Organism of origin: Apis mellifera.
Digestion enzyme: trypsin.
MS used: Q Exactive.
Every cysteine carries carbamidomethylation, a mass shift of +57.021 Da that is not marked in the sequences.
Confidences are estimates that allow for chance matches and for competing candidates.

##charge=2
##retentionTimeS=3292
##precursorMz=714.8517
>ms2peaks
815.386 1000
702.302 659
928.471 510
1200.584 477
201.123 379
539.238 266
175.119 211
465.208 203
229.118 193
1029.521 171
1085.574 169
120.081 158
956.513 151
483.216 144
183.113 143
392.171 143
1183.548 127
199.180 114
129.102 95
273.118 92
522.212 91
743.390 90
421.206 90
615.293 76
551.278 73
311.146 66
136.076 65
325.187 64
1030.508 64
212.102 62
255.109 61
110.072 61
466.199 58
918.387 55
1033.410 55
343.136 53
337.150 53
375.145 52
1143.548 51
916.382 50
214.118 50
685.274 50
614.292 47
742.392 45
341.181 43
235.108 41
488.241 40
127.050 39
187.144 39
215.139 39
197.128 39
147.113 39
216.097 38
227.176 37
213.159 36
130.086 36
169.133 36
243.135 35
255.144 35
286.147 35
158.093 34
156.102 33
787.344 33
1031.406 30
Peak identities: 175.12 -> y1 +R; 392.17 -> y3 +GC; 539.24 -> y4 +F; 702.30 -> y5 +Y; 815.39 -> y6 +L; 928.47 -> y7 +I; 1029.52 -> y8 +T; 1200.58 -> y10 +GN; 229.12 -> b2 +EV; 158.09 -> y1-NH3; 375.15 -> y3-NH3; 522.21 -> y4-NH3; 685.27 -> y5-NH3; 1183.55 -> y10-NH3; 483.22 -> b5-H2O; 201.12 -> a2; 187.14 -> internal TI-CO; 197.13 -> internal TI-H2O; 199.18 -> internal IL-CO; 215.14 -> internal TI; 216.10 -> internal NT; 227.18 -> internal IL; 255.11 -> internal GNT-H2O; 273.12 -> internal GNT; 120.08 -> imm F; 136.08 -> imm Y
Interpretation: EVGNTILYFGCR (99%)
PTMs: only the fixed ones
Formula: C63H97N17O19S
Explained intensity: 68%
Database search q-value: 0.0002
From protein: NADPH--cytochrome P450 reductase (LOC724870, A0A7M7H363)
Position in protein: 573-584
Precursor neutral mass: 1427.689 Da
Order not shown by the fragments: E1-V2, G3-N4, G10-C11